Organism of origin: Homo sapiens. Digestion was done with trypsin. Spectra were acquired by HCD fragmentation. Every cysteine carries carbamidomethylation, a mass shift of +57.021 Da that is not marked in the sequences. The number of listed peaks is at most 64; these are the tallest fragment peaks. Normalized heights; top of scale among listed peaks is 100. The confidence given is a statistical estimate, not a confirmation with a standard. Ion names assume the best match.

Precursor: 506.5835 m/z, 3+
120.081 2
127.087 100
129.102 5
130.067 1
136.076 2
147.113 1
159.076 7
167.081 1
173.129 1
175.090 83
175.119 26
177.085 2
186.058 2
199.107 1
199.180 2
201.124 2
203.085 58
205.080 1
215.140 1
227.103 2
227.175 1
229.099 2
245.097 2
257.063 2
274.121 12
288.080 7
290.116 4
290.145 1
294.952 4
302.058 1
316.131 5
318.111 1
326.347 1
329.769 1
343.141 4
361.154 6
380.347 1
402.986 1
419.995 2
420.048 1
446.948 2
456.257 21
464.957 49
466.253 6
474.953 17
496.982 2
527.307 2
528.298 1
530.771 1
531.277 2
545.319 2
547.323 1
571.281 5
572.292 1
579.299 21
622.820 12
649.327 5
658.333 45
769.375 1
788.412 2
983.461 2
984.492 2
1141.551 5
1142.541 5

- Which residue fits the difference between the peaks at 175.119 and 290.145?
  The separation is 115.026, consistent with aspartate (D) at residue mass 115.027.

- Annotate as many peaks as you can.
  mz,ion
159.076,internal AS
175.090,a2
175.119,y1
199.107,internal PE-CO
203.085,b2
227.103,internal PE
274.121,b3
290.116,internal MAS
290.145,y2
343.141,b4-H2O
361.154,b4
466.253,y8++
527.307,y4-H2O
530.771,y9++
531.277,y9++ 13C
545.319,y4
579.299,y10++
622.820,y11++
649.327,y12-H2O++
658.333,y12++

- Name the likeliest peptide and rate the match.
  * AMASPESGLEVRDR [0.99]

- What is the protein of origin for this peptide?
  Segment polarity protein dishevelled homolog DVL-3 (DVL3, Q92997), residues 418 to 431.

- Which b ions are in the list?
  b2, b3 and b4.

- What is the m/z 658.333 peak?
  That's y12++ at m/z 658.333, in other words the last 12 residues (ASPESGLEVRDR), charge 2+.

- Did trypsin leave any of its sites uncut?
  No cut occurred after R12, so the count is 1.